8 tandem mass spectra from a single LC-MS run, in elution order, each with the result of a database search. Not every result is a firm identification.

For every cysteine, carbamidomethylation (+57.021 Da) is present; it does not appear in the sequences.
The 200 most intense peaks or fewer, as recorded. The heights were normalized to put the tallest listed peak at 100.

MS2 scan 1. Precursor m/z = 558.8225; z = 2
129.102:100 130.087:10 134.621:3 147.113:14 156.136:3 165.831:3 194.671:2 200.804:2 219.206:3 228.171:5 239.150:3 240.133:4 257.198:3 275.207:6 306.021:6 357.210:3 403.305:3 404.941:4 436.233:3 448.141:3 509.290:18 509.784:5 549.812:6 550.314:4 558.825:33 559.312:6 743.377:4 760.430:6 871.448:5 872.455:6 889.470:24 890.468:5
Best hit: VKEKGSNNLK [85%]
Precursor error: +0.5 ppm | Cleavages seen: 4 of 9 | Stretches of unproven order: K4-L9
What each peak is: 129.102 y(1)-H2O; 558.825 p 2+; 889.470 y(8); 509.290 y(9) 2+; 147.113 y(1); 130.087 y(1)-NH3; 549.812 p-H2O 2+; 760.430 y(7); 872.455 y(8)-NH3; 890.468 y(8) M+1; 228.171 b(2); 550.314 p-H2O 2+ M+1; 436.233 y(8)-H2O 2+; 357.210 b(3)

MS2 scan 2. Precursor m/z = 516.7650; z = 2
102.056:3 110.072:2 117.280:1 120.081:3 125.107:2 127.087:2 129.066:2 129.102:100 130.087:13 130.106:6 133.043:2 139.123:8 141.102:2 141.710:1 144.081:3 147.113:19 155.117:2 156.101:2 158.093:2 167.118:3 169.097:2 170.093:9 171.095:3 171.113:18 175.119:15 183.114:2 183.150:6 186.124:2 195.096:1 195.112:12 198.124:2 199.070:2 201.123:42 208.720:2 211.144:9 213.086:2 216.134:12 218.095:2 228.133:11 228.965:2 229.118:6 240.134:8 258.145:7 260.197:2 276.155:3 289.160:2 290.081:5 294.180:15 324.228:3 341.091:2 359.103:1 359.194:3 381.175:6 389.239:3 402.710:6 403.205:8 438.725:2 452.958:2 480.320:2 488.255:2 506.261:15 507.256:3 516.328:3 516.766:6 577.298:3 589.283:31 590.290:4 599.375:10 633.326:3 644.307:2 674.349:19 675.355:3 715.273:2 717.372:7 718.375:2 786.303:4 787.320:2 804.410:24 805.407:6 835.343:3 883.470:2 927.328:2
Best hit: DISKWNNR [99%]
Precursor error: +0.6 ppm | Cleavages seen: 6 of 7 | Stretches of unproven order: D1-I2
What each peak is: 201.123 a(2); 589.283 y(4); 804.410 y(6); 175.119 y(1); 403.205 y(3); 717.372 y(5); 805.407 y(6) M+1; 516.766 p 2+; 229.118 b(2); 402.710 y(6) 2+; 590.290 y(4) M+1; 359.194 y(5) 2+; 718.375 y(5) M+1; 158.093 y(1)-NH3; 289.160 y(2)

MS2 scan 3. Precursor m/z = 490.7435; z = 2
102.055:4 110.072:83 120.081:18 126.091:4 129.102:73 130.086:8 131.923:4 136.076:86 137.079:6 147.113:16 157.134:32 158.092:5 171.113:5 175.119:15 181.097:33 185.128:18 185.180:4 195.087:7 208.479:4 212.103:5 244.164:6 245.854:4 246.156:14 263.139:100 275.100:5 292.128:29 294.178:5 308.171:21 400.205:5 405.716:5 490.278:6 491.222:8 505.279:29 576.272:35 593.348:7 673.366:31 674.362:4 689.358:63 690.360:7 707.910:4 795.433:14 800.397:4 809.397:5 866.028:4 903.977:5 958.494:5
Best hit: unknown

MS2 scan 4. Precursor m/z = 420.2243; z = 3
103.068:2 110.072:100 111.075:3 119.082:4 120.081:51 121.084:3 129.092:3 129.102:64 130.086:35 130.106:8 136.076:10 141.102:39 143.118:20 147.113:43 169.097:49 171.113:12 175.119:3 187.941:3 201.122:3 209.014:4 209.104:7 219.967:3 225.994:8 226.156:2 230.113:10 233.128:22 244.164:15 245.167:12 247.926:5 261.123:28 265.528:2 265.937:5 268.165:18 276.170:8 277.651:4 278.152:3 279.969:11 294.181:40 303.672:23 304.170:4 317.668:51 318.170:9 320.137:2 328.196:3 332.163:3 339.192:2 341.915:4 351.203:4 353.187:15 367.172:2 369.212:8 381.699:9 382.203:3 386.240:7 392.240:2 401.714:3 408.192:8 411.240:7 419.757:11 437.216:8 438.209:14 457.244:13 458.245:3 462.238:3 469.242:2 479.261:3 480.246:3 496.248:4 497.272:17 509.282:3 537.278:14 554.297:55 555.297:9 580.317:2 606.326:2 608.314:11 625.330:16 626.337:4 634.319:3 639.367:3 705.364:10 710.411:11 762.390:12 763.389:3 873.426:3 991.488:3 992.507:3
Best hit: not identified

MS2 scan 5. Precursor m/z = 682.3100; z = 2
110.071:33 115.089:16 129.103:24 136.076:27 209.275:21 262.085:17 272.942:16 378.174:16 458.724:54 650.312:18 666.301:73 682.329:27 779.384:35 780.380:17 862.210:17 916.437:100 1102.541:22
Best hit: CTEKFLCFMK [70%]; NM[Oxidation]SVHLSPCFR [15%]
What each peak is, taking the likeliest candidate: 666.301 b(5); 779.384 b(6); 129.103 y(1)-H2O; 1102.541 y(8); 262.085 b(2)

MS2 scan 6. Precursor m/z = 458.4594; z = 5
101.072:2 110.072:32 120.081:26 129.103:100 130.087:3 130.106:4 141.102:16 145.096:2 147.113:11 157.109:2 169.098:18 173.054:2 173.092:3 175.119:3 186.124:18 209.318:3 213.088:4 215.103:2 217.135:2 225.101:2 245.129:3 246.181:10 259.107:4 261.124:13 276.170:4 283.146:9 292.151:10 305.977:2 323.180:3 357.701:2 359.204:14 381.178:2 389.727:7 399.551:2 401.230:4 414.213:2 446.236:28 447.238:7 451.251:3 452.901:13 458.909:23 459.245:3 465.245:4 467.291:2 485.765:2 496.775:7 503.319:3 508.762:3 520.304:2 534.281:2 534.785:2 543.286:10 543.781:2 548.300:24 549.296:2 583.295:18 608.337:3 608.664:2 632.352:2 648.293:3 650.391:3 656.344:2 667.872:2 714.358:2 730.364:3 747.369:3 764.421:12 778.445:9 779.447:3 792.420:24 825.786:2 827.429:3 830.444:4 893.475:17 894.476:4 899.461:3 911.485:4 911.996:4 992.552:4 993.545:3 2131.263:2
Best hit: IGKPAPDFKATAVVDGAFKEVK [90%]
Precursor error: +1.3 ppm | Cleavages seen: 10 of 21 | Stretches of unproven order: I1-A5, P6-K9, T11-V13, G16-A17, K19-E20
What each peak is: 129.103 y(1)-H2O; 120.081 imm. F; 893.475 y(8); 141.102 b(3)-H2O 2+; 147.113 y(1); 246.181 y(2); 778.445 y(7); 496.775 y(9) 2+; 389.727 y(7) 2+; 911.485 y(17) 2+; 130.106 y(1)-H2O M+1; 992.552 y(9); 894.476 y(8) M+1; 650.391 y(5); 130.087 y(1)-NH3; 779.447 y(7) M+1; 503.319 y(4); 632.352 y(12) 2+; 667.872 y(13) 2+; 381.178 internal PAPD; 656.344 internal PAPDFK
Probably co-isolated: RPFFPFHSPSR, charge 3, m/z 458.91; its peaks: 175.119 y(1); 359.204 y(3); 401.230 b(3); 446.236 y(4); 548.300 b(4); 583.295 y(5); 730.364 y(6); 792.420 b(6)

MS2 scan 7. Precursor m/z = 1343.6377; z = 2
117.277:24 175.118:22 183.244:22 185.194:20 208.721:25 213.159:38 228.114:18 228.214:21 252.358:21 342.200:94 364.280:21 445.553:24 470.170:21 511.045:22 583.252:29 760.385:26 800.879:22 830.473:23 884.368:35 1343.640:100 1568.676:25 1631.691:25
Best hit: not identified

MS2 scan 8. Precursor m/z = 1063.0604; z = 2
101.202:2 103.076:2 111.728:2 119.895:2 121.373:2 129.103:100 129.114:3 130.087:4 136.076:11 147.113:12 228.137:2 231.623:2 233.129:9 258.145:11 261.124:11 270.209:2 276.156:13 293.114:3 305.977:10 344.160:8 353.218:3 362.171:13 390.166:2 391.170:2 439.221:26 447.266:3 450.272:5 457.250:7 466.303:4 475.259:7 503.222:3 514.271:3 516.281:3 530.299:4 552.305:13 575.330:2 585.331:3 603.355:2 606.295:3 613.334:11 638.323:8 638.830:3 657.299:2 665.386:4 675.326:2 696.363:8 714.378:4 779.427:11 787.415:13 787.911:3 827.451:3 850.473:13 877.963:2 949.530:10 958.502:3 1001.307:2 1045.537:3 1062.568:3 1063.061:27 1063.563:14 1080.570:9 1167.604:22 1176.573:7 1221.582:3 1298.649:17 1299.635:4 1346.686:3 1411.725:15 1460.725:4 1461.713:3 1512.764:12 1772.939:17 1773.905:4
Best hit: [Gln->pyro-Glu]-QIKPYTLMSMVANLLYEK [99%]
Precursor error: +3.0 ppm | Cleavages seen: 15 of 17 | Stretches of unproven order: Q1-K3
What each peak is: 129.103 y(1)-H2O; 1063.061 p 2+; 439.221 y(3); 1167.604 y(10); 1298.649 y(11); 1411.725 y(12); 1063.563 p 2+ M+1; 850.473 y(7); 787.415 b(14) 2+; 362.171 internal PYT; 276.156 y(2); 552.305 y(4); 1512.764 y(13); 147.113 y(1); 136.076 imm. Y; 613.334 b(5); 261.124 internal PY; 258.145 y(2)-H2O; 779.427 y(6); 949.530 y(8); 233.129 internal PY-CO; 1080.570 y(9); 638.323 b(11) 2+; 344.160 internal PYT-H2O; 696.363 b(6)-H2O; 1176.573 b(10); 450.272 b(4); 1460.725 b(13); 130.087 y(1)-NH3; 714.378 b(6); 665.386 y(5); 1346.686 b(12); 606.295 internal PYTLM; 787.911 b(14) 2+ M+1; 353.218 b(3); 1045.537 b(9); 293.114 internal YE; 827.451 b(7); 638.830 b(11) 2+ M+1; 514.271 b(9)-H2O 2+; 958.502 b(8); 877.963 y(15)-H2O 2+

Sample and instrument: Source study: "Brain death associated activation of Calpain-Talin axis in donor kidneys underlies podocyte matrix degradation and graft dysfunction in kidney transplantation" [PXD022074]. Source organism: Homo sapiens. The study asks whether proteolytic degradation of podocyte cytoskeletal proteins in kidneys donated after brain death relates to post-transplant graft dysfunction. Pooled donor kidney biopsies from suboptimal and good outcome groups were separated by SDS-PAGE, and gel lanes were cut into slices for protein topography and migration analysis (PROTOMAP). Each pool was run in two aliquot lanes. The sample: run type: fraction series; material: kidney cortex biopsy, pooled; fraction: gel slice 20. Cleaved with trypsin. Acquisition instrument: Q Exactive HF.